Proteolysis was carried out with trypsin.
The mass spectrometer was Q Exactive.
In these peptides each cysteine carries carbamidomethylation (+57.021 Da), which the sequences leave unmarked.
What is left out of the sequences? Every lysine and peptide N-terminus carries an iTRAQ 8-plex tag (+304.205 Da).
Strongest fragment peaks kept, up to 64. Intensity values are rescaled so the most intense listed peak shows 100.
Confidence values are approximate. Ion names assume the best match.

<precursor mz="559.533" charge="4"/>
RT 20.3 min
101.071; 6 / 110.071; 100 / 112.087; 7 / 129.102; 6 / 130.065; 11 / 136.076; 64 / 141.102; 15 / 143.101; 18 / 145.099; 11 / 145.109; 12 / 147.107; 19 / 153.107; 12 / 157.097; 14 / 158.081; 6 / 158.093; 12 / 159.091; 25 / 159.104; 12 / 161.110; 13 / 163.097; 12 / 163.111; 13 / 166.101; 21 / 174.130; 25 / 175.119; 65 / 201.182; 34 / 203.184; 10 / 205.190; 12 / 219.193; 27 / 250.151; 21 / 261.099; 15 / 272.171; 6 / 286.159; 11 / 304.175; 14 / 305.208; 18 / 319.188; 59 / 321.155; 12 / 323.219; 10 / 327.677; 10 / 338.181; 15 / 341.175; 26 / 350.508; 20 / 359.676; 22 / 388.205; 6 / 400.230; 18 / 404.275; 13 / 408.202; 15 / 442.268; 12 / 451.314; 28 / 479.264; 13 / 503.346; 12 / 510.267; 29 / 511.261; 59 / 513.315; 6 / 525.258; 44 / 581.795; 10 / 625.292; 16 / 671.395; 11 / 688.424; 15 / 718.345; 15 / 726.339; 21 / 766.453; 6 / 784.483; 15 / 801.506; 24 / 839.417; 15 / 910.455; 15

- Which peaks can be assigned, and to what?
  m/z 175.119: y1 +R
m/z 338.181: y2 +Y
m/z 510.267: y4 +TA
m/z 625.292: y5 +D
m/z 726.339: y6 +T
m/z 839.417: y7 +I
m/z 910.455: y8 +A
m/z 442.268: b1 +H
m/z 286.159: b2++ +E
m/z 718.345: b3 +M[Oxidation]
m/z 359.676: b3++
m/z 408.202: b4++ +P
m/z 525.258: b6++ +PH
m/z 350.508: b6+++
m/z 581.795: b7++ +I
m/z 388.205: b7+++
m/z 158.093: y1-NH3
m/z 321.155: y2-NH3
m/z 511.261: internal-PHIY
m/z 110.071: imm H
m/z 112.087: imm R-NH3
m/z 136.076: imm Y
m/z 305.208: whole tag

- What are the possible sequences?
  HEM[Oxidation]PPHIYAITDTAYR
Reliability: 99%
Close rivals: n/a

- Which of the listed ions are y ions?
  y1, y2, y4, y5, y6, y7 and y8.

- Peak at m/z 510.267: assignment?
  m/z 510.267 is due to y4, that is, the last 4 residues (TAYR), charge 1+.